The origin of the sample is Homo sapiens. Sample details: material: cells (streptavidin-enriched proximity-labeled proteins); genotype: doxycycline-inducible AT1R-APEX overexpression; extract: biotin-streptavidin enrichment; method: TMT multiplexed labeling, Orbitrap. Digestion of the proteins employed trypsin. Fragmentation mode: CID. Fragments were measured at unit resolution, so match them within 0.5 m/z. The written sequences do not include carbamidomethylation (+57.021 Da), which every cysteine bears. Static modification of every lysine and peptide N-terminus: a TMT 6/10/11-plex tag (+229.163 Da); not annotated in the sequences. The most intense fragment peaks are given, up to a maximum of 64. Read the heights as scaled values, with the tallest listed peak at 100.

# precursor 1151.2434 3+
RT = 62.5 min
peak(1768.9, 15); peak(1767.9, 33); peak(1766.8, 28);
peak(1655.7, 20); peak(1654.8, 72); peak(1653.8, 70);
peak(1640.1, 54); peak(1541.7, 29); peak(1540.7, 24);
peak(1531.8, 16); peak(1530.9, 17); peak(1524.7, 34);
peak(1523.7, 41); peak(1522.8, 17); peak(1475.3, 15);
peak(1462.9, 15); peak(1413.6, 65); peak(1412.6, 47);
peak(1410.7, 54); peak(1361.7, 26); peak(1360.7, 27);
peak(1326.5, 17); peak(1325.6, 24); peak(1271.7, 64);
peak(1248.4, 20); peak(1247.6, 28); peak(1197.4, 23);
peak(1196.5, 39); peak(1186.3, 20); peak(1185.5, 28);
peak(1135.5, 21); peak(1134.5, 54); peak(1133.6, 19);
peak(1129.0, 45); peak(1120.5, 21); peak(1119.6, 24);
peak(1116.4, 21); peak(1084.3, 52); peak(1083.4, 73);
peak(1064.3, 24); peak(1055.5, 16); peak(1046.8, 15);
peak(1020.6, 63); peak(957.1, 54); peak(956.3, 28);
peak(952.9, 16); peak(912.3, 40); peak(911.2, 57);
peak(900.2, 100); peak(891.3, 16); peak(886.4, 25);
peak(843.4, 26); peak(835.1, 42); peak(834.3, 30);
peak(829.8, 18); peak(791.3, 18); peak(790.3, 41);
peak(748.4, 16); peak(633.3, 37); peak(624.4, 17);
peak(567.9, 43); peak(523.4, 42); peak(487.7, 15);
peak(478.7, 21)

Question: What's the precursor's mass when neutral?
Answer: M = (m/z − 1.00728) × 3 = 3450.708 Da.

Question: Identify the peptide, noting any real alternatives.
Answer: LTCADTTAALLTSHLLQSEIGDYDETLDR
Confidence in the match: 99%

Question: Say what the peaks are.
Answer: b9^2+ 567.9, b10^2+ 624.4, y5 633.3, y6 748.4, b5 790.3, b5 13C 791.3, b14^2+ 843.4, b6 891.3, b15^2+ 900.2, y7 911.2, y7 13C 912.3, y16^2+ 952.9, b16^2+ 956.3, b17^2+ 1020.6, y18^2+ 1046.8, b18-NH3^2+ or b18-H2O^2+ 1055.5, b18^2+ 1064.3, y9 1083.4, y9 13C 1084.3, b9-H2O 1116.4, b19-H2O^2+ 1119.6, b19^2+ 1129.0, b9 1134.5, b9 13C 1135.5, b20^2+ 1185.5, y10 1196.5, y10 13C 1197.4, b10 1247.6, b10 13C 1248.4, y11 1325.6, y11 13C 1326.5, b11 1360.7, b11 13C 1361.7, b24^2+ 1410.7, y12 1412.6, y13 1540.7, y14 1653.8, y14 13C 1654.8, y15 1766.8, y15 13C 1767.9

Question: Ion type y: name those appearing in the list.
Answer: y5, y6, y7, y9, y10, y11, y12, y13, y14, y15, y16 and y18.

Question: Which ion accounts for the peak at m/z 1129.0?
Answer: Assignment for m/z 1129.0: b19^2+, i.e. the first 19 residues (LTCADTTAALLTSHLLQSE), charge 2+.

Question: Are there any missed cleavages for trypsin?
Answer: Count: 0.

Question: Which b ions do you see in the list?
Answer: b5, b6, b9, b10, b11, b14, b15, b16, b17, b18, b19, b20 and b24.